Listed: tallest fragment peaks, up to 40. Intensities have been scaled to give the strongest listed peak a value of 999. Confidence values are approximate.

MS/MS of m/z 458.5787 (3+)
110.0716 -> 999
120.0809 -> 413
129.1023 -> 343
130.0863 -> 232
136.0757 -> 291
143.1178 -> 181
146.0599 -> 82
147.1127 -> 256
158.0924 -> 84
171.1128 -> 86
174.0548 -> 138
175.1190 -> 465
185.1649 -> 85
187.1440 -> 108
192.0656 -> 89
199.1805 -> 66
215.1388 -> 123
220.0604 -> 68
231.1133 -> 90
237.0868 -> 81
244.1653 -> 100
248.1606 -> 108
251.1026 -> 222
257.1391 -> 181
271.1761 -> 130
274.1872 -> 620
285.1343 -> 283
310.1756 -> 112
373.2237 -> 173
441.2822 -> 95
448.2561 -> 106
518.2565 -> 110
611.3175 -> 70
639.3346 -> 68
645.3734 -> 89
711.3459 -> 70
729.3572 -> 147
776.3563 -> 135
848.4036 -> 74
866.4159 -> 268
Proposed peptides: {"HFTLTEHFLTK": "99%"}
Molecular formula: C65H96N16O17
Bond coverage: 5 of 10
Residues whose order the peaks leave open: H1-F2, T3-E6, F8-L9
Annotation: 110.0716 -> Imm-H | 120.0809 -> Imm-F | 129.1023 -> y1-H2O | 285.1343 -> b2 | 866.4159 -> b7 | 147.1127 -> y1 | 130.0863 -> y1-NH3 | 257.1391 -> a2 | 729.3572 -> b6 | 215.1388 -> int. TL | 187.1440 -> int. TL-CO | 248.1606 -> y2 | 645.3734 -> y5 | 848.4036 -> b7-H2O | 711.3459 -> b6-H2O

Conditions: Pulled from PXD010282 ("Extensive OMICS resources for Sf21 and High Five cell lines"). Species listed for the study: Spodoptera frugiperda and Trichoplusia ni. Conditions of this sample: strain: Sf21; material: cells; extract: tryptic peptides, high pH reversed-phase prefractionated; method: MaxQuant Andromeda peak list, HCD FTMS. Proteins were digested with trypsin. Note that fragments of known charge are reported as if singly charged.